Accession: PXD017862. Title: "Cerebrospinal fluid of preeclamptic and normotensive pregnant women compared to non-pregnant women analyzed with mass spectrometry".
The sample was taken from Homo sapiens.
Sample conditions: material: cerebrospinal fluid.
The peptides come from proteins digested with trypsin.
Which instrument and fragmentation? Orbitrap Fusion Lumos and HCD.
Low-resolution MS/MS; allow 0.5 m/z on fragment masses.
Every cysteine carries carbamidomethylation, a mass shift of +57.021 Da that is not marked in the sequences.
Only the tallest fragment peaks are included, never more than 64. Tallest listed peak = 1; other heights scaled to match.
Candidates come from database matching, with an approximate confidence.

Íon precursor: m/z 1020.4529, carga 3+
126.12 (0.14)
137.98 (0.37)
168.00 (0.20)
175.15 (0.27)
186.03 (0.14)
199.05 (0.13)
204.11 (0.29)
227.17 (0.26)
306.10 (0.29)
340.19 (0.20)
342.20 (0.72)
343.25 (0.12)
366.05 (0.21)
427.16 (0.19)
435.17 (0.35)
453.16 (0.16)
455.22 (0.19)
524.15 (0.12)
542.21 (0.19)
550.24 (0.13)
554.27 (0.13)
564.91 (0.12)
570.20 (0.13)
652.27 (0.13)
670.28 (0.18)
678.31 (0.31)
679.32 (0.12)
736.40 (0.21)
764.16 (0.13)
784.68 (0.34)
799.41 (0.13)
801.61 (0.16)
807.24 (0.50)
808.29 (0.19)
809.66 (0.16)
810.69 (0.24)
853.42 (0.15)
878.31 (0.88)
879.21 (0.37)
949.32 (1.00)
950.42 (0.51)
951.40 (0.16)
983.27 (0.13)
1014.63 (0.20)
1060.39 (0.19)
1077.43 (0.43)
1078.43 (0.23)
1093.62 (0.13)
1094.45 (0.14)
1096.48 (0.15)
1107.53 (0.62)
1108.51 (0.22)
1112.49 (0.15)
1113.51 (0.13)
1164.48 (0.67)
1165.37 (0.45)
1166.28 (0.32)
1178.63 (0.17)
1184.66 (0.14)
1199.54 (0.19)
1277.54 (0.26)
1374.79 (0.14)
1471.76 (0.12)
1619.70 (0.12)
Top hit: LSEPNQTENDALEPEDLSQAAEQDEMR
ID confidence: confident, 99%
Other possibilities: none
PTMs: none | Formula: C123H195N35O54S | Calculated monoisotopic mass: 3058.3309 Da | Precursor error: +1.9 ppm | Bonds covered: 15 of 26 | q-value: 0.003 | From protein: Somatostatin (SST, P61278) | Location: 57-83 | Species: Homo sapiens | Measured neutral mass: 3058.337 Da | Cleavage: one end was not made by the enzyme | Order not shown by the fragments: L1-P4, N5-D10, L12-E13, P14-D16
Explained peaks: 175.15 y1; 306.10 y2; 435.17 y3; 550.24 y4; 678.31 y5; 807.24 y6; 878.31 y7; 949.32 y8; 1077.43 y9; 1164.48 y10; 1277.54 y11; 809.66 y14++; 427.16 b4; 564.91 b10++; 1199.54 b11; 1060.39 y9-NH3; 524.15 b5-NH3; 652.27 b6-NH3; 1014.63 parent-H2O+++; 679.32 y5 iso1; 808.29 y6 iso1; 879.21 y7 iso1; 950.42 y8 iso1; 1078.43 y9 iso1; 1165.37 y10 iso1